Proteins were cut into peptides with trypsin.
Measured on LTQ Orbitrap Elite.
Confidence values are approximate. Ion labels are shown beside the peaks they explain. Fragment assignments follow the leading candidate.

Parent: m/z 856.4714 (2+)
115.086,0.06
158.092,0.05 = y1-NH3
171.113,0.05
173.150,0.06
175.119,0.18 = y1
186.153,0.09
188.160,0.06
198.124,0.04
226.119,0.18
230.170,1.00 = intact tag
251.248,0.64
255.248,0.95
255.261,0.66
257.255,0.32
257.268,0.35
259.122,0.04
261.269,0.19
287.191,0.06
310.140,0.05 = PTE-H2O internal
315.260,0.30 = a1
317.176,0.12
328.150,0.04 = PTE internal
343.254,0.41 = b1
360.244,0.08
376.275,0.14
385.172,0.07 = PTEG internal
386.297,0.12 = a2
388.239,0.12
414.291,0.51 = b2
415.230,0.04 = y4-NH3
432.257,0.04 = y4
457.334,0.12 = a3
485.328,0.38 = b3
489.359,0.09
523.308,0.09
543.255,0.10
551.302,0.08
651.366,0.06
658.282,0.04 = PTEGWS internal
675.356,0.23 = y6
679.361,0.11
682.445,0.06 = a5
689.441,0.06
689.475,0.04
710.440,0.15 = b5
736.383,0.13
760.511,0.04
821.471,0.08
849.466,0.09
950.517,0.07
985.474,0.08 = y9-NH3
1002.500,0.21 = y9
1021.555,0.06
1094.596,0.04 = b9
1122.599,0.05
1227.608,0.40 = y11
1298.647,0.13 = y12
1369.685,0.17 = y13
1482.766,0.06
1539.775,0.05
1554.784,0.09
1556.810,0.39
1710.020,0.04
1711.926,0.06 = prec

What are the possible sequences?
[+229.1629]-LAAPQPTEGWSGLR (99%)
Another precursor seems to contribute: [+229.1629]-GTYQGLTATVLK[+229.1629] [z=2] - y1 376.275, b2 388.239, y2 489.359, b3 551.302, b4 679.361, y4 689.475, b5 736.383, y5 760.511, b6 849.466, b7 950.517, b8 1021.555, b9 1122.599